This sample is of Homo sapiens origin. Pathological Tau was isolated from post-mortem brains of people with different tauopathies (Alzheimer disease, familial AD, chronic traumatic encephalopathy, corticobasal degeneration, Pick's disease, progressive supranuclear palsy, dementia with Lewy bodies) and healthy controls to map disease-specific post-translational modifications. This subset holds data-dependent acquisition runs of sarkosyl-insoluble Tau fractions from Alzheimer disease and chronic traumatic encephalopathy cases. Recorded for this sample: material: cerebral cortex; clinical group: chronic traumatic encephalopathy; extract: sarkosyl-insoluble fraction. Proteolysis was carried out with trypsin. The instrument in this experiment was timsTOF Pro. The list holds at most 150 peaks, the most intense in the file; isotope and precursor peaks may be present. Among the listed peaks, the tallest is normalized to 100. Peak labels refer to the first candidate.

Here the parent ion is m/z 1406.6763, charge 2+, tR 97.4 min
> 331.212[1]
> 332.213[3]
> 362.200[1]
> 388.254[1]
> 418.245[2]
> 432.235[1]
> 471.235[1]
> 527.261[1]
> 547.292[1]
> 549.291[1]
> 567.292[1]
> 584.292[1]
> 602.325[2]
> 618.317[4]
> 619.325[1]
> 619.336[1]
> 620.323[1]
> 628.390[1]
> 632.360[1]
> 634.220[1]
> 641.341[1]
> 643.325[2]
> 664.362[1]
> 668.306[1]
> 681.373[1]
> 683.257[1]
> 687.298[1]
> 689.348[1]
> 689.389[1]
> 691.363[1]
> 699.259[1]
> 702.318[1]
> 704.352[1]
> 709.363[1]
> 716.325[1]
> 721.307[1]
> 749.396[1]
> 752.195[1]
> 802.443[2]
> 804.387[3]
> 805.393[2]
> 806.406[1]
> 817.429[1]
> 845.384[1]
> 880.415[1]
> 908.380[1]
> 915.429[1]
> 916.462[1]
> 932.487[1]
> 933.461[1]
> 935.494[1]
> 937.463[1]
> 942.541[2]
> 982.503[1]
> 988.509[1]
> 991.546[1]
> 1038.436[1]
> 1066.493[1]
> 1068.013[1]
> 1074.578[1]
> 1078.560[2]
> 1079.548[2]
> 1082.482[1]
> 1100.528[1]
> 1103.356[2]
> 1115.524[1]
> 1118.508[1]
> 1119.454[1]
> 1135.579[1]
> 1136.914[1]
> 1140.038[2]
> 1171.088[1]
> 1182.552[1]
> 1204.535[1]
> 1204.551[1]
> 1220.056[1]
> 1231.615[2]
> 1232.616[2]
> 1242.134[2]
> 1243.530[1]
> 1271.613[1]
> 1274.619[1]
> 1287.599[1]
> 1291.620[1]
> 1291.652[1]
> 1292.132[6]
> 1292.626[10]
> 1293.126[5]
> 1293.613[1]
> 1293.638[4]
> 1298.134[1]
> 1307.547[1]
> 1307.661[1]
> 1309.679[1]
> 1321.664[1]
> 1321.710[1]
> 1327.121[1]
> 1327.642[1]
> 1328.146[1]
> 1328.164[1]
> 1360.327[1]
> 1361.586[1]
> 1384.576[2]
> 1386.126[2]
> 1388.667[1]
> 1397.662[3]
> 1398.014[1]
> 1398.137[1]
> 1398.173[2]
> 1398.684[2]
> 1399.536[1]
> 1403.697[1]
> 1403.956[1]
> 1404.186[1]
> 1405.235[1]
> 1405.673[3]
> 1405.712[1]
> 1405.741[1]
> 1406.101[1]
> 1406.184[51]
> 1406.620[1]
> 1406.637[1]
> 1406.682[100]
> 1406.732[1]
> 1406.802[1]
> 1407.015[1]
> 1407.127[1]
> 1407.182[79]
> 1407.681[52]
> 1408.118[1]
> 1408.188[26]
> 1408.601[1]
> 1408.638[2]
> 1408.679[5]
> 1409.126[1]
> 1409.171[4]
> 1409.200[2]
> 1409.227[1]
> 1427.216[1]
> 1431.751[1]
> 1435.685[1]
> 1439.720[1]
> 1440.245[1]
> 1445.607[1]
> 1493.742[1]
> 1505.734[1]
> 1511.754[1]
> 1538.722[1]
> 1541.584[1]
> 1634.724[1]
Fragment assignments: y3+ +GVR 331.212 | y4+ +S 418.245 | y6+ +EA 618.317 | y7+ +A 689.348 | y8+ +I 802.443 | y10+ +FE 1078.560 | y13+ +SGV 1321.664 | y15+ +DG 1493.742 | y22++ 1171.088 | y25++ +PGS 1291.620 | y26++ +A 1327.121 | b9+ 804.387 | b11+ +QW 1118.508 | b12+ +L 1231.615 | b17+ 1634.724 | b10-NH3+ 915.429 | b11-H2O+ 1100.528 | precursor-NH3++ 1397.662 | precursor++ 1406.184 | y6+ 13C 619.325 | b9+ 13C 805.393 | b12+ 13C 1232.616 | y25++ 13C 1292.132 | y25++ 13C2 1292.626 | y25++ 13C3 1293.126 | precursor-NH3++ 13C 1398.173 | precursor-NH3++ 13C2 1398.684 | precursor++ 13C 1406.682
Leading candidate: SAAPGSLGYQWLSDGSGVFEIAEASGVR isolated at M+1
ID confidence: 0.50
Next best: SAAPGSLGYQ[+0.9840]WLSDGSGVFEIAEASGVR - 0.25
Observed mass: 2811.338 Da (M+1 peak)